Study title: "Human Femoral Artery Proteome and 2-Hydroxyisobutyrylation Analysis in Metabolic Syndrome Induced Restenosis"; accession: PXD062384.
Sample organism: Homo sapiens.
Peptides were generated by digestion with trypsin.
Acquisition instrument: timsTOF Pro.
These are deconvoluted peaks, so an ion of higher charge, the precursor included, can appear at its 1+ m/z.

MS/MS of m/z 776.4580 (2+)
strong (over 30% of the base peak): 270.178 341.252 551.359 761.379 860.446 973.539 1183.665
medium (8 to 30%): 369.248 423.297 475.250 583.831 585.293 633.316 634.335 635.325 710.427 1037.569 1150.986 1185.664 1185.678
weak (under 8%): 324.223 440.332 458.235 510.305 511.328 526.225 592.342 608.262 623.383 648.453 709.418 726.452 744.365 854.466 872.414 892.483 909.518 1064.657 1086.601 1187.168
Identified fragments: 475.250 = y4; 633.316 = y6; 761.379 = y7; 860.446 = y8; 973.539 = y9; 1086.601 = y10; 1183.665 = y11; 592.342 = y11(2+); 270.178 = b3; 369.248 = b4; 744.365 = y7-NH3; 583.831 = y11-NH3(2+); 341.252 = a4; 423.297 = VPII internal
Proposed sequence: VLGVPIIVQASQAEK (99%)
Elemental formula: C70H122N18O21 | Calculated monoisotopic mass: 1550.9032 Da | Precursor mass error: -1.1 ppm | Bond coverage: 8 of 14 | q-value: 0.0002 | Organism: Homo sapiens | Measured neutral mass: 1550.901 Da